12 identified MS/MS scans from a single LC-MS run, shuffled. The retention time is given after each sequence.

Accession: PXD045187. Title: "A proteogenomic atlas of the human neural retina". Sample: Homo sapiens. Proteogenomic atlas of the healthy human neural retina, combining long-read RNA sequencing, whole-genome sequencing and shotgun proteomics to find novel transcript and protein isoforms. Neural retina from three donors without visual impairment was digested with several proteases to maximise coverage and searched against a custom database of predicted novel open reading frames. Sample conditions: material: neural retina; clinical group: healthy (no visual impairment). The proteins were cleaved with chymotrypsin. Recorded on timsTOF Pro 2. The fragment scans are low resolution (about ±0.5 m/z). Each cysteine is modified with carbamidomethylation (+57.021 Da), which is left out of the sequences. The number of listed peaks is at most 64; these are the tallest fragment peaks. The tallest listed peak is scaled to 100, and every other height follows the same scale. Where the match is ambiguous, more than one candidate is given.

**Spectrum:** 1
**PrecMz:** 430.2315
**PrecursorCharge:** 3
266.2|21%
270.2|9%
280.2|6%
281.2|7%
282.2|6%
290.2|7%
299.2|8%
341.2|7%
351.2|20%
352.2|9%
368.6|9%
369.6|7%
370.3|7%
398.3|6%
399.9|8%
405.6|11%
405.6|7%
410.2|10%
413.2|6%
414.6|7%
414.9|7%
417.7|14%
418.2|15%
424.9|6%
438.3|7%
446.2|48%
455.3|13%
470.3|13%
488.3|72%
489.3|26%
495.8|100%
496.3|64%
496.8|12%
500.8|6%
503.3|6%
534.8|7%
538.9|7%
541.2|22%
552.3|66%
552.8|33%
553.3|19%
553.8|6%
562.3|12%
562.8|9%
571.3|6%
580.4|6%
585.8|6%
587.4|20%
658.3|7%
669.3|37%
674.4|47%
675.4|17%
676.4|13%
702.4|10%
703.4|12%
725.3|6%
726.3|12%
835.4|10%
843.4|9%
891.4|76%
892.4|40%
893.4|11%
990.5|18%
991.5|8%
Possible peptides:
- GKIVGCSVHKGF: almost certain
Peaks accounted for: 281.2 is b3-H2O; 299.2 is b3; 351.2 is y3; 398.3 is b4; 417.7 is y7++; 438.3 is b5-NH3; 446.2 is y8++; 455.3 is b5; 488.3 is y4; 489.3 is y4 isotope; 495.8 is y9++; 552.3 is y10++; 562.3 is b11++; 587.4 is y5; 674.4 is y6; 675.4 is y6 isotope; 702.4 is b7; 891.4 is y8; 892.4 is y8 isotope; 990.5 is y9; 991.5 is y9 isotope
Eluted at 11.3 min

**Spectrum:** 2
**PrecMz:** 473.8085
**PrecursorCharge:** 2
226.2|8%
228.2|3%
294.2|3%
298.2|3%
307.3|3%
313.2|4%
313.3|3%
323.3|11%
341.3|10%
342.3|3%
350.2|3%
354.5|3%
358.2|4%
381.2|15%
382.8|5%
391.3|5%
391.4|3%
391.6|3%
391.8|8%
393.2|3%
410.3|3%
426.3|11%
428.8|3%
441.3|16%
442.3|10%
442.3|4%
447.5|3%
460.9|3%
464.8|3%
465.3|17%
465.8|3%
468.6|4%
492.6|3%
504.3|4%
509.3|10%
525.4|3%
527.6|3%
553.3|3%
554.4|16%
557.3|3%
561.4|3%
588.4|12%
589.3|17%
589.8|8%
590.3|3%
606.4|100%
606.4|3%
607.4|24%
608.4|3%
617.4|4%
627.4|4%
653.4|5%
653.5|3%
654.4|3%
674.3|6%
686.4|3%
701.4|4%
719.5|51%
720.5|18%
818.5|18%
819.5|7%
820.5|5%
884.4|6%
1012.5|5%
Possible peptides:
- KVIPKSKF: almost certain
Peaks accounted for: 228.2 is b2; 294.2 is y2; 313.2 is a3; 323.3 is b3-H2O; 341.3 is b3; 381.2 is y3; 464.8 is precursor-H2O++; 509.3 is y4; 588.4 is y5-H2O; 589.3 is y5-NH3; 606.4 is y5; 653.4 is b6; 701.4 is y6-H2O; 719.5 is y6; 720.5 is y6 isotope; 818.5 is y7; 819.5 is y7 isotope
Eluted at 9.0 min

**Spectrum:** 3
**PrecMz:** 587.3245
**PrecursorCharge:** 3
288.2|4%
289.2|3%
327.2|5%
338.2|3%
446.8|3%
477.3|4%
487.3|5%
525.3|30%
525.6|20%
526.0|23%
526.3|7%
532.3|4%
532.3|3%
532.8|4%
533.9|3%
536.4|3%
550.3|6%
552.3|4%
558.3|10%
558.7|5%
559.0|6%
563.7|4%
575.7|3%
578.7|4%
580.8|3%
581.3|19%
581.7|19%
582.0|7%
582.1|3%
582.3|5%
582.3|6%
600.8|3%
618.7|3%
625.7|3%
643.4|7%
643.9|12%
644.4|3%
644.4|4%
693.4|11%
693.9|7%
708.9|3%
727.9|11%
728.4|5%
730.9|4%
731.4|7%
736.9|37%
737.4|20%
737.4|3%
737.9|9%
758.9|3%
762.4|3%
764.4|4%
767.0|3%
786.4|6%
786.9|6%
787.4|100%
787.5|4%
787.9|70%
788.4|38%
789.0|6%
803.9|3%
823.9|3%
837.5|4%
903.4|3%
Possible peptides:
- SVTGESEKRGEIIGKGL: almost certain
Peaks accounted for: 288.2 is b3; 487.3 is y5; 525.3 is y15+++; 558.3 is y16+++; 581.7 is precursor-H2O+++; 643.9 is y12++; 727.9 is y14-H2O++; 736.9 is y14++; 787.4 is y15++
Eluted at 16.2 min

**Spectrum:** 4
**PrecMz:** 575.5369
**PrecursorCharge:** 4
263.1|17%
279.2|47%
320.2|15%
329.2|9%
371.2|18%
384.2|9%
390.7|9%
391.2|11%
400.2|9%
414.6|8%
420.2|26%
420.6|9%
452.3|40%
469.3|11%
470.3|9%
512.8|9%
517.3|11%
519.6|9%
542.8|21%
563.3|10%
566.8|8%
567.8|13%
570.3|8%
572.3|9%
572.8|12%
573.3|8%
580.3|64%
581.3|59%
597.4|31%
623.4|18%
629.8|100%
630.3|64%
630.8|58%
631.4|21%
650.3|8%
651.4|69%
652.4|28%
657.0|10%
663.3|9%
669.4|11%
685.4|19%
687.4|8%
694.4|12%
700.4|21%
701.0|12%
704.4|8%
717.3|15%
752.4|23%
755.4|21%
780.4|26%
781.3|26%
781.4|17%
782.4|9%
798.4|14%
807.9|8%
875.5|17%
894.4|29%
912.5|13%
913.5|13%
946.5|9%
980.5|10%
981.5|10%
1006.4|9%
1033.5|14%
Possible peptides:
- EALRQAENEPQSAPKENKPY: almost certain
Peaks accounted for: 279.2 is y2; 452.3 is b4-H2O; 580.3 is b5-H2O; 629.8 is y11++; 650.3 is y5; 651.4 is b6-H2O; 652.4 is b6-H2O isotope; 669.4 is b6; 694.4 is y12++; 780.4 is b7-H2O; 798.4 is b7; 875.5 is y7; 894.4 is b8-H2O; 912.5 is b8; 946.5 is y8; 1033.5 is y9
Eluted at 11.8 min

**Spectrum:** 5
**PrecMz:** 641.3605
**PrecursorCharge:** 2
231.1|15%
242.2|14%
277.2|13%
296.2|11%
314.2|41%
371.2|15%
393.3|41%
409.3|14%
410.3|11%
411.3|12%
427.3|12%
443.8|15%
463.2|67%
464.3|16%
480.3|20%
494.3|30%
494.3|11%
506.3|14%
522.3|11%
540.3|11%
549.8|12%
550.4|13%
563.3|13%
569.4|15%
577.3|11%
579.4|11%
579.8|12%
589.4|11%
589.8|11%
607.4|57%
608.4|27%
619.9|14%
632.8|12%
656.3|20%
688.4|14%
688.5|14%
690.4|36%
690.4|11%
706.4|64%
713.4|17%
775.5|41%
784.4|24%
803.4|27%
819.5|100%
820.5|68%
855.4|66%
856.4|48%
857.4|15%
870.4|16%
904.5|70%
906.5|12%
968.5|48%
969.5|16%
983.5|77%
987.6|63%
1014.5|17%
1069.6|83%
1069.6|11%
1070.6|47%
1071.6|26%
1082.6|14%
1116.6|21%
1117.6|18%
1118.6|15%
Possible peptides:
- LVTLAAHLPAEF: almost certain
Peaks accounted for: 277.2 is y2-H2O; 296.2 is b3-H2O; 314.2 is b3; 409.3 is b4-H2O; 427.3 is b4; 463.2 is y4; 464.3 is y4 isotope; 480.3 is b5-H2O; 494.3 is b10++; 569.4 is b6; 688.4 is b7-H2O; 706.4 is b7; 713.4 is y6; 784.4 is y7; 819.5 is b8; 820.5 is b8 isotope; 855.4 is y8; 968.5 is y9; 969.5 is y9 isotope; 987.6 is b10; 1069.6 is y10; 1116.6 is b11; 1117.6 is b11 isotope
Eluted at 36.2 min

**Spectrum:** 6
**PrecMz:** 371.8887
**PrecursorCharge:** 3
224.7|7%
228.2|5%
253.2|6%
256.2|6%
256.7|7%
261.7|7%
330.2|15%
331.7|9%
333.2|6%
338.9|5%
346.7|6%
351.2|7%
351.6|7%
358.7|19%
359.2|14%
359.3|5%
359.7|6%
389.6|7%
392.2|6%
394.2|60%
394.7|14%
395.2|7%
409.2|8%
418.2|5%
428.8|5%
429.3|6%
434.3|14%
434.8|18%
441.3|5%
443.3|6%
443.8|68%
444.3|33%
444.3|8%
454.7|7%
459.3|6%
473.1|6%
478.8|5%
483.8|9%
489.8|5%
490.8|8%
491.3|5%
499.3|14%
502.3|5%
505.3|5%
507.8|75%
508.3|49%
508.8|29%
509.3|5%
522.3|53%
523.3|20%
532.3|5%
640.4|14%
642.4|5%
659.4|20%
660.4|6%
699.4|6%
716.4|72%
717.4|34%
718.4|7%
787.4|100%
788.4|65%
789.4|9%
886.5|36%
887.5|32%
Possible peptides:
- VKVAGHLRSF: almost certain
Peaks accounted for: 253.2 is y2; 261.7 is y4++; 330.2 is y5++; 358.7 is y6++; 392.2 is y3-NH3; 394.2 is y7++; 409.2 is y3; 434.8 is y8-H2O++; 443.8 is y8++; 505.3 is y4-NH3; 507.8 is y9++; 522.3 is y4; 523.3 is y4 isotope; 642.4 is y5-NH3; 659.4 is y5; 660.4 is y5 isotope; 699.4 is y6-NH3; 716.4 is y6; 717.4 is y6 isotope; 787.4 is y7; 788.4 is y7 isotope; 886.5 is y8
Eluted at 13.4 min

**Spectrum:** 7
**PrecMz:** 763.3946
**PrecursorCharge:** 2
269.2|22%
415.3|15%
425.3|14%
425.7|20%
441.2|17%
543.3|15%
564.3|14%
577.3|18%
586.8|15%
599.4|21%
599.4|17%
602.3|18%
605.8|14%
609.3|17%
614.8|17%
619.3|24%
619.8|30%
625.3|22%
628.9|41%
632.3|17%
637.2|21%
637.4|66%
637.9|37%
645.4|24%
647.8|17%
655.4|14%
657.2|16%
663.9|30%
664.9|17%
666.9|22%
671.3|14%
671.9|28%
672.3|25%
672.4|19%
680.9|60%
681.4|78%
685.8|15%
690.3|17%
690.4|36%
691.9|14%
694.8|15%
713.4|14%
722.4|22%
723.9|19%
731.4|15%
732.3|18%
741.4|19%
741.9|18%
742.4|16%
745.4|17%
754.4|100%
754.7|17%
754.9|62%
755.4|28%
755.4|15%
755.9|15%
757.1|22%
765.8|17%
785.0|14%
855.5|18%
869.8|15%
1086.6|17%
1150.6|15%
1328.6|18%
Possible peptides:
- KATAAGVKQTESTSF: almost certain
Peaks accounted for: 415.3 is a5; 425.3 is b5-H2O; 441.2 is y4; 599.4 is b7; 637.4 is b13++; 663.9 is y13++; 671.3 is y6; 680.9 is b14++; 690.4 is y14-H2O++; 754.4 is precursor-H2O++; 855.5 is b9
Eluted at 12.2 min

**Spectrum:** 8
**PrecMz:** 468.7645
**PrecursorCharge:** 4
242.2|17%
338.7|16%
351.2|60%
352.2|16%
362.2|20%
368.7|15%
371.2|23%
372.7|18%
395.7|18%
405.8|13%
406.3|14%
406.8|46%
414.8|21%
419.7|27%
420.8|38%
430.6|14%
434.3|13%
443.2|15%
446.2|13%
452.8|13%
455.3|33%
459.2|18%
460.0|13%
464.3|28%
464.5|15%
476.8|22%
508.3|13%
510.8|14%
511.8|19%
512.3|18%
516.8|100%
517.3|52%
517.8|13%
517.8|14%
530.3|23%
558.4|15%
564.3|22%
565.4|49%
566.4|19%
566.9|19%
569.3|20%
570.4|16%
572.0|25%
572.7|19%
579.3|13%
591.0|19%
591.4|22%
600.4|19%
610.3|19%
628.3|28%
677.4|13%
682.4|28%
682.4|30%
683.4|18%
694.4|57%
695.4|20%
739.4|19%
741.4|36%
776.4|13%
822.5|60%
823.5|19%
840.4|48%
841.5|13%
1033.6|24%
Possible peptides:
- TGHM[+15.9949]GKLVPLKETIKGF: almost certain
Peaks accounted for: 351.2 is y3; 352.2 is y3 isotope; 371.2 is b7++; 420.8 is b8++; 443.2 is b4; 464.3 is y4; 516.8 is y9++; 565.4 is y5; 610.3 is b6-H2O; 628.3 is b6; 677.4 is y6-NH3; 694.4 is y6; 695.4 is y6 isotope; 741.4 is b7; 822.5 is y7; 823.5 is y7 isotope; 840.4 is b8; 841.5 is b8 isotope
Eluted at 21.0 min

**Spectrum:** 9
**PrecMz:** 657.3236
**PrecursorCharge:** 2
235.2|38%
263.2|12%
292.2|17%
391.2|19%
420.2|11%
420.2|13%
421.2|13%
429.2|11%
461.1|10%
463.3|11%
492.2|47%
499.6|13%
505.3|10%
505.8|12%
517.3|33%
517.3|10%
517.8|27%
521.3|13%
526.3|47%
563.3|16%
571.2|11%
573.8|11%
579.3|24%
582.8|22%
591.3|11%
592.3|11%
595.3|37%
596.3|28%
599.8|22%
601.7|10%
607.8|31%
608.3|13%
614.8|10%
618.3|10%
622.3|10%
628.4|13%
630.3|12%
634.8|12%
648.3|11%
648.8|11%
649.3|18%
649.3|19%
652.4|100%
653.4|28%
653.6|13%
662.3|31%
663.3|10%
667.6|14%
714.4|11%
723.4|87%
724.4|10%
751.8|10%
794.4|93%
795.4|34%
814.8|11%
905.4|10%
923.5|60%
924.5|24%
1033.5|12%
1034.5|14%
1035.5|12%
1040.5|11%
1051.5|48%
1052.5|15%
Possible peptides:
- VYQEAAGPHQTL: almost certain
Peaks accounted for: 235.2 is a2; 263.2 is b2; 391.2 is b3; 492.2 is a4; 526.3 is y10++; 563.3 is a5; 591.3 is b5; 595.3 is y5; 607.8 is y11++; 648.3 is precursor-H2O++; 652.4 is y6; 653.4 is y6 isotope; 662.3 is b6; 663.3 is b6 isotope; 723.4 is y7; 724.4 is y7 isotope; 794.4 is y8; 795.4 is y8 isotope; 905.4 is y9-H2O; 923.5 is y9; 924.5 is y9 isotope; 1033.5 is y10-H2O; 1034.5 is y10-NH3; 1051.5 is y10; 1052.5 is y10 isotope
Eluted at 15.8 min

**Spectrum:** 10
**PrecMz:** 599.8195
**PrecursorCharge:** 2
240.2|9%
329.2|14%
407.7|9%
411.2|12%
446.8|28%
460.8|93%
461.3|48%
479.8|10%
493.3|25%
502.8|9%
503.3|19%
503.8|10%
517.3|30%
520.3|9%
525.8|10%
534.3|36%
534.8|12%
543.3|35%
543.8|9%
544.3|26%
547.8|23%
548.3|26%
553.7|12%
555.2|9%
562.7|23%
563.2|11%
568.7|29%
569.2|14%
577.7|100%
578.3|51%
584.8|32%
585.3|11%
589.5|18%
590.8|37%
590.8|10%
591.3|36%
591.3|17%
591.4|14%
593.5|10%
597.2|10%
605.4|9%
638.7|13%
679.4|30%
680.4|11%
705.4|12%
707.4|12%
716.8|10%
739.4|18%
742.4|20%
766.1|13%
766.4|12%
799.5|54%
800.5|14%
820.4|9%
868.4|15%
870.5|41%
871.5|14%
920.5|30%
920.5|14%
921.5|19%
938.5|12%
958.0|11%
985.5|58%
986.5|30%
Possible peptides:
- NVDAGHRAVIF: almost certain
Peaks accounted for: 329.2 is b3; 460.8 is b9++; 493.3 is y9++; 517.3 is b10++; 590.8 is precursor-H2O++; 605.4 is y5; 742.4 is y6; 799.5 is y7; 800.5 is y7 isotope; 870.5 is y8; 871.5 is y8 isotope; 920.5 is b9; 985.5 is y9; 986.5 is y9 isotope
Eluted at 21.0 min

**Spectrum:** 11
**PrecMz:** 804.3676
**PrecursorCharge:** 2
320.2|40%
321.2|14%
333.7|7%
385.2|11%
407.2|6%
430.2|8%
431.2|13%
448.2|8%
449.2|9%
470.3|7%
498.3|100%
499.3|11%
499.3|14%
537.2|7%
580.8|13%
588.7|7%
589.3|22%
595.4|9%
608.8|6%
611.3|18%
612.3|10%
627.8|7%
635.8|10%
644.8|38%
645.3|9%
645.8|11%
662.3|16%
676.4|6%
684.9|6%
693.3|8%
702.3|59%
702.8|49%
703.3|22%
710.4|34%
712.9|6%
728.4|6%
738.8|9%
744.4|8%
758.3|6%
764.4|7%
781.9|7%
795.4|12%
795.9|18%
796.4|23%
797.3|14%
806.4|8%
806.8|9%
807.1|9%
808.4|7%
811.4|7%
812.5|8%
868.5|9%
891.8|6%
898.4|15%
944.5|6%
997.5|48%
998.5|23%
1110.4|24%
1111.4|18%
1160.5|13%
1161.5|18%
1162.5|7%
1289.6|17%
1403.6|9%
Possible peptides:
- LDRIPDTGEYQDW: almost certain
Peaks accounted for: 320.2 is y2; 385.2 is b3; 430.2 is y3-H2O; 431.2 is y3-NH3; 448.2 is y3; 470.3 is a4; 498.3 is b4; 499.3 is b4 isotope; 580.8 is b10++; 595.4 is b5; 611.3 is y4; 644.8 is b11++; 693.3 is b6-NH3; 702.3 is b12++; 710.4 is b6; 738.8 is y12-H2O++; 795.4 is precursor-H2O++; 797.3 is y6; 811.4 is b7; 868.5 is b8; 898.4 is y7; 997.5 is b9; 998.5 is b9 isotope; 1110.4 is y9; 1111.4 is y9 isotope; 1160.5 is b10; 1403.6 is b12
Eluted at 28.3 min

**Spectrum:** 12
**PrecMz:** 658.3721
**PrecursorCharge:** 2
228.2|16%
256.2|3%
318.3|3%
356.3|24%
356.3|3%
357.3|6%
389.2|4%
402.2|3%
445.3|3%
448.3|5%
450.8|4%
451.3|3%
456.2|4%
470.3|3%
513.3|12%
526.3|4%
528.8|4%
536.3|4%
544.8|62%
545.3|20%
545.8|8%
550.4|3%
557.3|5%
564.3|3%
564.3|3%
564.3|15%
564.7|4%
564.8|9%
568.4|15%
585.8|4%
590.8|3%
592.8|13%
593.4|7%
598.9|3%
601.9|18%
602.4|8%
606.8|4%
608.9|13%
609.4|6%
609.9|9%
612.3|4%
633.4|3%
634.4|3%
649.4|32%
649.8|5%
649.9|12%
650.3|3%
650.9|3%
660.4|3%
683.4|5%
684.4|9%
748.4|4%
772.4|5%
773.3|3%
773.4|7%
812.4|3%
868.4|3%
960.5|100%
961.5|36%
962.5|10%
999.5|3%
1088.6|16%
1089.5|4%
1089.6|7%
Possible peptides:
- VKKPDDGKMKGL: almost certain
Peaks accounted for: 228.2 is b2; 356.3 is b3; 448.3 is y4; 544.8 is y10++; 550.4 is b5-H2O; 564.3 is b10++; 568.4 is b5; 592.8 is b11++; 608.9 is y11++; 633.4 is y6; 649.4 is precursor-H2O++; 683.4 is b6; 748.4 is y7; 868.4 is b8; 960.5 is y9; 961.5 is y9 isotope; 999.5 is b9; 1088.6 is y10; 1089.5 is y10 isotope
Eluted at 8.8 min